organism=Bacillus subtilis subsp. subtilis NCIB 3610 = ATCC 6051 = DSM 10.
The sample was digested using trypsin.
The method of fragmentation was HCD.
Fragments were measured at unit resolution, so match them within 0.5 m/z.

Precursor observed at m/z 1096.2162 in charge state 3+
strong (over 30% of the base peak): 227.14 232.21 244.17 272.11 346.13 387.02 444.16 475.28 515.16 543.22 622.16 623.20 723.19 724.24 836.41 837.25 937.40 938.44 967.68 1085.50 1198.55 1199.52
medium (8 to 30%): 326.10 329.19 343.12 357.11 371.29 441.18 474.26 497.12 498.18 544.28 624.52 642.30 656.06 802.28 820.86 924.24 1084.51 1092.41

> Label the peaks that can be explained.
y2 +GR (232.21), y3 +N (346.13), y4 +E (475.28), y5 +F (622.16), y6 +T (723.19), y7 +L (836.41), y8 +T (937.40), y9 +F (1084.51), y10 +N (1198.55), y27^3+ (967.68), b3 +DGV (272.11), b4 +D (387.02), b5 +G (444.16), b6 +V (543.22), b7 +V (642.30), b19^2+ (924.24), y3-17 (329.19), a3 (244.17), b6 isotope (544.28), y6 isotope (724.24), y7 isotope (837.25)

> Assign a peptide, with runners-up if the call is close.
DGVDGVVSSTKPLSYGGNIIENFTLTFENGR 0.99